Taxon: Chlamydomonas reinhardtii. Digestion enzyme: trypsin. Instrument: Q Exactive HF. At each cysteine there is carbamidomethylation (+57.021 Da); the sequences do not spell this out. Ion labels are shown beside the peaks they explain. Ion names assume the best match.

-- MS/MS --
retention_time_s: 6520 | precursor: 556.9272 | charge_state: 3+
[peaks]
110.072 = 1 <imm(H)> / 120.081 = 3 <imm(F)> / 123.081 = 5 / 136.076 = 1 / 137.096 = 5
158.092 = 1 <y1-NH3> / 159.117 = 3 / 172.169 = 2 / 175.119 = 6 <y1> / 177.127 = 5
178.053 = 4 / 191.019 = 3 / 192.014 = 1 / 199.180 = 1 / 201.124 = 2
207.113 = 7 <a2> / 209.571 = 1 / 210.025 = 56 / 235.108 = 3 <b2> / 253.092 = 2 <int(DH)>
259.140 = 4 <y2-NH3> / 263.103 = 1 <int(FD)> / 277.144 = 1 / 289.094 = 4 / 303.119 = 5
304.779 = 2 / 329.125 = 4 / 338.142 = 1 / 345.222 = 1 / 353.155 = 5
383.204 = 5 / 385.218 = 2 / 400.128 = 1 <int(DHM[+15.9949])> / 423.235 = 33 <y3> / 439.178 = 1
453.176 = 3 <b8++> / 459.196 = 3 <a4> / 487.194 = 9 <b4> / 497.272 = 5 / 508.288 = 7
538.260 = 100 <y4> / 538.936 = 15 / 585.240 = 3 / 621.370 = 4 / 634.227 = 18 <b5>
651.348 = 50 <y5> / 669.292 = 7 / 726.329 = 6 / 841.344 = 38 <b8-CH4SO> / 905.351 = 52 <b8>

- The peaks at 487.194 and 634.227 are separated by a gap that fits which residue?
  Gap 147.033: methionine (M) with oxidation, residue mass 147.035.

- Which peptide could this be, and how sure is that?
  SFDHM[+15.9949]VGDLIDFTR
Assignment confidence: confident
Runners-up: -

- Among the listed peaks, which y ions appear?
  y1, y3, y4 and y5.

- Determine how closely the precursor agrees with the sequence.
  The m/z calculates to 556.9277, so the error is -0.9 ppm.

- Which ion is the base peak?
  The peak at m/z 538.260 is the ion y4, which here means the last 4 residues (DFTR), charge 1+.

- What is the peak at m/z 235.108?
  m/z 235.108 corresponds to b2, i.e. the first 2 residues (SF), charge 1+.